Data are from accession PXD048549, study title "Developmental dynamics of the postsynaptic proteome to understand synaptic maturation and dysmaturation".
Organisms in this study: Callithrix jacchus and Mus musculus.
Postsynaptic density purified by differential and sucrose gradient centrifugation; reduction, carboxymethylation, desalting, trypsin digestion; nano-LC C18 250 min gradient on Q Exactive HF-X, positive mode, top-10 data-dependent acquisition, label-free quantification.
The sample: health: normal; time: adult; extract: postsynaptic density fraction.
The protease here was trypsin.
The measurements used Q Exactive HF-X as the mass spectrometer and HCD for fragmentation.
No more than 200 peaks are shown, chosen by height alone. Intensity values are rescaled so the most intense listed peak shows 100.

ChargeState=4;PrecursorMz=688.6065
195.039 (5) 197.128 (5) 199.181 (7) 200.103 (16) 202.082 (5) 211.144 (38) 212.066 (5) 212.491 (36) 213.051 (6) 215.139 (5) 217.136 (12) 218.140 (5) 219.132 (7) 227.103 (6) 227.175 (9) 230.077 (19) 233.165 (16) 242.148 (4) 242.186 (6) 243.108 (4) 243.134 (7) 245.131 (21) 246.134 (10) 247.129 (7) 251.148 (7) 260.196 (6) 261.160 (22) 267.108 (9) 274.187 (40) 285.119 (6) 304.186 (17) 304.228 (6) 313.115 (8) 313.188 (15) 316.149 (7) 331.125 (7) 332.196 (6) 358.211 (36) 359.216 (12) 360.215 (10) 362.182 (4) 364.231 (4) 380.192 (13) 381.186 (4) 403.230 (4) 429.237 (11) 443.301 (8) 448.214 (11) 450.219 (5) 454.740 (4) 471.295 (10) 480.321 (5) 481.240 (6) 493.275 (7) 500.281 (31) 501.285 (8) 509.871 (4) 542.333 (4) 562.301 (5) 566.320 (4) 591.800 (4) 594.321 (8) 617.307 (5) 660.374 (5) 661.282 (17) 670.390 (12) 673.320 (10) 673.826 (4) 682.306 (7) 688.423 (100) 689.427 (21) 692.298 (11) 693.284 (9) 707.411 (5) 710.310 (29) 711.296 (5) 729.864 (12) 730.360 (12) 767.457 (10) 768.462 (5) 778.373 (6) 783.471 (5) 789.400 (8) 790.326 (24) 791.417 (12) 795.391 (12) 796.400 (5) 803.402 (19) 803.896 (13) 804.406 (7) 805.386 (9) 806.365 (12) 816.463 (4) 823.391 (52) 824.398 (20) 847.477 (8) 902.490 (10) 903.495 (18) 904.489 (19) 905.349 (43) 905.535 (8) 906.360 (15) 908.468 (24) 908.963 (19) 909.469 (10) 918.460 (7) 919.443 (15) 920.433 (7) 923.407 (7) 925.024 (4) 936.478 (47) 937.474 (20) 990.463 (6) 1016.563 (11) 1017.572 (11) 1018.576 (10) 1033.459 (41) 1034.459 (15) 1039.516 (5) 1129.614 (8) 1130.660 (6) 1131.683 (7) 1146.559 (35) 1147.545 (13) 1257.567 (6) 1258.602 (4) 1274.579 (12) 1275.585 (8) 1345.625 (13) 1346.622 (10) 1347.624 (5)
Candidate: DNTIEHLLPLFLAQLKDEC[+58.0055]PEVR
How sure: almost certain
Modified residues: carboxymethylation on C19 | Monoisotopic mass: 2750.3949 Da | Matched intensity: 55% | Measured neutral mass: 2750.397 Da
Fragment assignments:
823.391 b7
936.478 b8
1033.459 y8
274.187 y2
211.144 LP internal
358.211 PLF internal
1146.559 y9
500.281 y4
710.310 b6
908.468 y15(2+)
261.160 LF internal
824.398 b7 isotope
937.474 b8 isotope
230.077 b2
803.402 y13(2+)
908.963 y15(2+) isotope
233.165 LF-28 internal
200.103 AQ internal
313.188 LAQ internal
1034.459 y8 isotope
919.443 b8-17
803.896 y13(2+) isotope
1345.625 y11
380.192 IEH internal
359.216 PLF internal isotope
729.864 y12(2+)
806.365 b7-17
670.390 PLFLAQ internal
730.360 y12(2+) isotope
692.298 b6-18
1346.622 y11 isotope
471.295 LPLF internal
673.320 y11(2+)
909.469 y15(2+) 2nd isotope
267.108 EH internal
227.175 LL internal
805.386 b7-18
693.284 b6-17
313.115 b3-18
501.285 y4 isotope
493.275 IEHL internal
331.125 b3
243.134 IE internal
199.181 LL-28 internal
918.460 b8-18
251.148 HL internal
213.051 b2-17
332.196 FLA internal
1257.567 y10-17
481.240 TIEH internal
227.103 PE internal
242.186 LK internal
197.128 TI-18 internal
1347.624 y11 2nd isotope
212.066 b2-18
215.139 TI internal
202.082 a2
403.230 y3
542.333 PLFLA internal
362.182 IEH-18 internal
364.231 HLL internal
673.826 y11(2+) isotope
242.148 QL internal